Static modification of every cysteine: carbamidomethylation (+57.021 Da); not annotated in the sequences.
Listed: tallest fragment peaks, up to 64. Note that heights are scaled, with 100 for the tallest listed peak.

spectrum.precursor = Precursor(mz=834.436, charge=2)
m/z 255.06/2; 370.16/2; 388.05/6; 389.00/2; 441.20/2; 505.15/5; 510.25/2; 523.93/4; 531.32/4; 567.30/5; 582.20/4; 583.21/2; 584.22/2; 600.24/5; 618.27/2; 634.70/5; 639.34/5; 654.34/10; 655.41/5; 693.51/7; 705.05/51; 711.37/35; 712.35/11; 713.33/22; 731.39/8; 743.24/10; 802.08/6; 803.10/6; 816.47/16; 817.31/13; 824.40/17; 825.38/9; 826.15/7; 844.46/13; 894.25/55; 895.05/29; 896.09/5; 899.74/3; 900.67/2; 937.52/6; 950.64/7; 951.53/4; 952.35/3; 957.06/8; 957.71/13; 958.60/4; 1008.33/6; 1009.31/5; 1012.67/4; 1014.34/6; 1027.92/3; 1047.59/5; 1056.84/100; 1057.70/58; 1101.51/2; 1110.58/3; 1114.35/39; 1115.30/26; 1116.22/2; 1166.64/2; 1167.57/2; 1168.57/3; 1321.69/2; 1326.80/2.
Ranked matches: {"YIIDPQNGLSFSSVK": "85%"}
Mods: none
Elemental formula: C76H118N18O24
Intensity explained: 14%
Bond coverage: 4 of 14
Protein match: SNF-related serine/threonine-protein kinase (SNRK, Q9NRH2)
Position in protein: 664-678
Organism: Homo sapiens
Measured neutral mass: 1666.857 Da
Identified fragments: b4+ = 505.15; y5+ = 567.30; b5-H2O+ = 584.22; y6+ = 654.34; y6+ M+1 = 655.41; b6-NH3+ = 713.33; a7+ = 816.47; y8+ = 824.40; b7+ = 844.46; b9+ = 1014.34; b10+ = 1101.51

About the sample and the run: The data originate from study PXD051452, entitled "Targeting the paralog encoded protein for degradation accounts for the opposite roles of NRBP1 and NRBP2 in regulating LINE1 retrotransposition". The sample originates from Homo sapiens. Recorded for this sample: strain: MCF-7; material: cells; extract: immunoprecipitate, in-gel trypsin digest. Digestion protease: trypsin. Fragment tolerance: 0.5 m/z.